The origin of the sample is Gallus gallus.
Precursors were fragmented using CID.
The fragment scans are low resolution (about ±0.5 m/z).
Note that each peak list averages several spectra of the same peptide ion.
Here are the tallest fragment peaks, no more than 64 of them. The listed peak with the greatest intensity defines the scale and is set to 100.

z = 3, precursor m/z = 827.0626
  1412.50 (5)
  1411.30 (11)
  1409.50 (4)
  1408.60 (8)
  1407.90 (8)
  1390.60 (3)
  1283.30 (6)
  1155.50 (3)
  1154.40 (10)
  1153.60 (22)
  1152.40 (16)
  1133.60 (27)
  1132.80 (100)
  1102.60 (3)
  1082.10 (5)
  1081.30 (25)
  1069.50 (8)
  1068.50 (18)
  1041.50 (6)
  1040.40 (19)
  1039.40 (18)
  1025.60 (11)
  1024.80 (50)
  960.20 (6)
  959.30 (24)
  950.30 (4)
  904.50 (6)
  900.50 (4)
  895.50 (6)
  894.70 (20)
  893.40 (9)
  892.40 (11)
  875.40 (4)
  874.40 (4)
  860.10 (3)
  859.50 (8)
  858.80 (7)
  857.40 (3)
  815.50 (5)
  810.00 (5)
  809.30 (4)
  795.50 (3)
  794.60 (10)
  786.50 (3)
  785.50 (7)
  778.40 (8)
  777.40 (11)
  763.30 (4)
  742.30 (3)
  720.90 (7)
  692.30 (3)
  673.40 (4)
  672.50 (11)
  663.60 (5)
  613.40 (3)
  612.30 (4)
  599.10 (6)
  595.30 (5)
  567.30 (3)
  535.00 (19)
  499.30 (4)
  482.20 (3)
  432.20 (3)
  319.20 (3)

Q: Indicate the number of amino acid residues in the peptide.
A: 22 residues in total.

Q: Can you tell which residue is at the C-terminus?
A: Lysine [K].

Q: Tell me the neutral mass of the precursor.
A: Take the m/z, subtract 1.00728, multiply what remains by 3, and you get 2478.166 Da.

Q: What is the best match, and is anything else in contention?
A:
1) SQCIMEAEFDEKPADLPSLVEK 0.99

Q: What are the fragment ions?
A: y6 (672.50), y8 (900.50), y10 (1068.50), y10++ (535.00), y11++ (599.10), y12++ (663.60), y13++ (720.90), y14++ (794.60), y16++ (894.70), y17++ (959.30), y18++ (1024.80), y19++ (1081.30), y20++ (1132.80), b3 (319.20), b4 (432.20), b6 (692.30), b7 (763.30), b8 (892.40), b9 (1039.40), b16++ (904.50), b20++ (1102.60), b8-H2O (874.40), y6 iso1 (673.40), y10 iso1 (1069.50)

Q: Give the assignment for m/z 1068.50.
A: Identity of m/z 1068.50: y10 - the last 10 residues (PADLPSLVEK), charge 1+.

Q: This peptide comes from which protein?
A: Albumin (ALB, P19121), residues 315 to 336.

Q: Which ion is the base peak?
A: The signal at m/z 1132.80 corresponds to y20++, namely the last 20 residues (CIMEAEFDEKPADLPSLVEK), charge 2+.

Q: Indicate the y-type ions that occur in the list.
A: y6, y8, y10, y11, y12, y13, y14, y16, y17, y18, y19 and y20.